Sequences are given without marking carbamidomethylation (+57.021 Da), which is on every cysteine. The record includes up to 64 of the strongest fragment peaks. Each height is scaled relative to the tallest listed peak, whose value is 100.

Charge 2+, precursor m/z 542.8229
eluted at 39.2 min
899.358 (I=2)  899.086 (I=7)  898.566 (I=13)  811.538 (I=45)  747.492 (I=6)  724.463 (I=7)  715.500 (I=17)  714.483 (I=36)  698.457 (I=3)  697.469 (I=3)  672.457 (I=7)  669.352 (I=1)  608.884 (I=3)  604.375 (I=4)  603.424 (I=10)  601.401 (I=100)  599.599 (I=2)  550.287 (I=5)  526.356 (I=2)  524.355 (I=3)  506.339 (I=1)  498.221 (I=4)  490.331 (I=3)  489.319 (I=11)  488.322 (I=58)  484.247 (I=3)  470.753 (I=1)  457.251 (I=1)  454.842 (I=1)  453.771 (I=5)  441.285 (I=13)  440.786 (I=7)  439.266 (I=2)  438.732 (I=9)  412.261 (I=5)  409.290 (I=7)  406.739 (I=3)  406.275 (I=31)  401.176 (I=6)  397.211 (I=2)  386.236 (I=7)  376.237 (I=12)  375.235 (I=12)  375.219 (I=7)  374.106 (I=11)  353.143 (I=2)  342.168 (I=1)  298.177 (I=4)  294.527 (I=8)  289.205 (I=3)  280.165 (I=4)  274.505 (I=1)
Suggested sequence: DASPILISLR, probability 99%
PTMs: none
Formula: C48H85N13O15
Monoisotopic mass: 1083.6288 Da
Precursor mass error: +2.2 ppm
Matched intensity: 61%
Residues whose order the peaks leave open: D1-A2, S8-R10
Fragment assignments:
601.401,y5
488.322,y4
811.538,y7
714.483,y6
406.275,y7(2+)
898.566,y8
375.235,y3
440.786,y8-H2O(2+)
298.177,internal SPI
280.165,internal SPI-H2O
484.247,b5
697.469,y6-NH3
353.143,b4-H2O

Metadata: Sampled organism(s): Ovis aries. The digestion used trypsin. MS instrument: timsTOF Pro.